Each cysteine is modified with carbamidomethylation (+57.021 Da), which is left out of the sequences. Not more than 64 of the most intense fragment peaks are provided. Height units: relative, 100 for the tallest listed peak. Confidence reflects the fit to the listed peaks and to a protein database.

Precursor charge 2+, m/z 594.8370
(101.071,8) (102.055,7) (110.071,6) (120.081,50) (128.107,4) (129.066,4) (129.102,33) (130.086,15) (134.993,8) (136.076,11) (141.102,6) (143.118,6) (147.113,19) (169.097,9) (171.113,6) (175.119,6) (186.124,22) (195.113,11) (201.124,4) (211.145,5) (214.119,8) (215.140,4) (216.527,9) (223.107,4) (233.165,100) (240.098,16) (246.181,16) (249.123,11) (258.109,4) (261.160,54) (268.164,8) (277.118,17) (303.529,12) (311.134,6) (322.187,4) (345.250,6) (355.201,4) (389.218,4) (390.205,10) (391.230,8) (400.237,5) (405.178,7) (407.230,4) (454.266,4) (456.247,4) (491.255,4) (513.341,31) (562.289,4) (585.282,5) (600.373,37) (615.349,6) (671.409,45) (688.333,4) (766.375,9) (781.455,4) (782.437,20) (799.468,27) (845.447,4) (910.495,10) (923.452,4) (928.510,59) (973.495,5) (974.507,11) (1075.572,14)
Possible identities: {"IFEQASPAVVK": "99%"}
Mods: none
Monoisotopic mass: 1187.6550 Da
Precursor neutral mass: 1187.659 Da
Marked peaks:
101.071 Imm-Q
102.055 Imm-E
120.081 Imm-F
129.102 y1-H2O+
130.086 y1-NH3+
141.102 PA-CO internal
143.118 AV-CO internal
147.113 y1+
169.097 PA internal
171.113 AV internal
233.165 a2+
240.098 EQ-H2O internal
246.181 y2+
249.123 FE-CO internal
258.109 EQ internal
261.160 b2+
268.164 PAV internal
277.118 FE internal
345.250 y3+
355.201 SPAV internal
390.205 b3+
391.230 y8-H2O++
400.237 y8++
405.178 FEQ internal
456.247 y9-NH3++
513.341 y5+
600.373 y6+
671.409 y7+
781.455 y8-H2O+
782.437 y8-NH3+
799.468 y8+
910.495 y9-H2O+
928.510 y9+
1075.572 y10+

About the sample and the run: Sample from Cohnella sp. Experimental condition: strain: 56 VKM B-36720; genome: JAZDQE000000000; material: culture supernatant (secretome); extract: in-gel tryptic digest. The digest was prepared with trypsin. The instrument in this experiment was Q Exactive HF; ions were fragmented by HCD.